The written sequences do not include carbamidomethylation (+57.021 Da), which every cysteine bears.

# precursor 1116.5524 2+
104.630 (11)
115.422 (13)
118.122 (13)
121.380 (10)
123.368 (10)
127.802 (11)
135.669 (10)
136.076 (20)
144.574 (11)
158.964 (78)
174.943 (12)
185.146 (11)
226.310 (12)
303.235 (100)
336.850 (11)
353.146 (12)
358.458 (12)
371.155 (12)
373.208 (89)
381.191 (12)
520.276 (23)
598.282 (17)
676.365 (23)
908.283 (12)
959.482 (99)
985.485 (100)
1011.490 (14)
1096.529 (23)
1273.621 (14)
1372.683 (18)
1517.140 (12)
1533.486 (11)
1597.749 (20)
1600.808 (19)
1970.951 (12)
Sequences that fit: {"VYPSGEVQYLHPADGVFPEK": "high"}
Precursor mass error: +0.2 ppm; Taxon: Synechocystis sp.
Explained peaks: 136.076 = immonium Y, 371.155 = PSGE internal, 373.208 = y3, 520.276 = y4, 598.282 = PSGEVQ internal, 676.365 = y6, 959.482 = y9, 985.485 = y18²⁺, 1273.621 = b11, 1372.683 = y12

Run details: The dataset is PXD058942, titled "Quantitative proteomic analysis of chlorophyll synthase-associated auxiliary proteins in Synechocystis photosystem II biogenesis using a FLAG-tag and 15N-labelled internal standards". The biological material was derived from Synechocystis sp. PCC 6803. Sample conditions: strain: FLAG-ChlG/ΔchlG/ΔhliC; genotype: FLAG-tagged ChlG, chlG deletion, hliC knockout; material: thylakoid membranes; treatment: high light (300 µmol photons m-2 s-1); time: 2 h high light; medium: BG11; extract: anti-FLAG pulldown of FLAG-ChlG complexes. Digested with trypsin. Spectra from Q Exactive HF.